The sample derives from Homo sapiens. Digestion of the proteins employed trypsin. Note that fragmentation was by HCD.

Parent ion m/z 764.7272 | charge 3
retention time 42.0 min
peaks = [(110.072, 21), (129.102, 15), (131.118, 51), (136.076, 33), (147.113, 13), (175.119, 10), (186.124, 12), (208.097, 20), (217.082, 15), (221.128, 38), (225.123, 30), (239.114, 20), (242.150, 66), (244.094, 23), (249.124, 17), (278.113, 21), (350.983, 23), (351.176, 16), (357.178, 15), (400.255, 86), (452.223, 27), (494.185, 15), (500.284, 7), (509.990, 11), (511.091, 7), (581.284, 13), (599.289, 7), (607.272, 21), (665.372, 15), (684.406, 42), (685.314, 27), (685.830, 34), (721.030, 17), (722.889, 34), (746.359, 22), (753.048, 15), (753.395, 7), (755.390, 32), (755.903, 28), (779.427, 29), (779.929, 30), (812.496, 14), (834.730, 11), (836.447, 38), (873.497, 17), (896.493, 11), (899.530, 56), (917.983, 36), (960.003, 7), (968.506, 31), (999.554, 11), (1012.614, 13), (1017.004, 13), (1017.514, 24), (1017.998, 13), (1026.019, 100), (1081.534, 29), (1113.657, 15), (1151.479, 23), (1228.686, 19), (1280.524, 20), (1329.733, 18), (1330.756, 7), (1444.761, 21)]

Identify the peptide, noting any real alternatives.
LQDTYNLDTDTISKGNLPGVK
Estimated confidence: high, 99%

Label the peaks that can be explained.
129.102 y1-H2O | 136.076 immonium Y | 147.113 y1 | 186.124 internal-KG | 217.082 internal-DT | 225.123 b2-NH3 | 242.150 b2 | 244.094 internal-QD | 278.113 internal-YN | 357.178 b3 | 400.255 y4 | 494.185 internal-DTYN | 665.372 y13++ | 684.406 y7 | 722.889 y14++ | 779.427 y15++ | 779.929 y15++ isotope | 812.496 y8 | 836.447 y16++ | 899.530 y9 | 917.983 y17++ | 960.003 y18-NH3++ | 968.506 y18++ | 1012.614 y10 | 1017.004 y19-H2O++ | 1017.514 y19-NH3++ | 1026.019 y19++ | 1081.534 y20-NH3++ | 1113.657 y11 | 1228.686 y12 | 1329.733 y13 | 1444.761 y14

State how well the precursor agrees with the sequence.
Calculated m/z: 764.7288; error: -2.1 ppm.

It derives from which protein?
Prolyl 4-hydroxylase subunit alpha-1 (P4HA1, P13674), residues 137 to 157.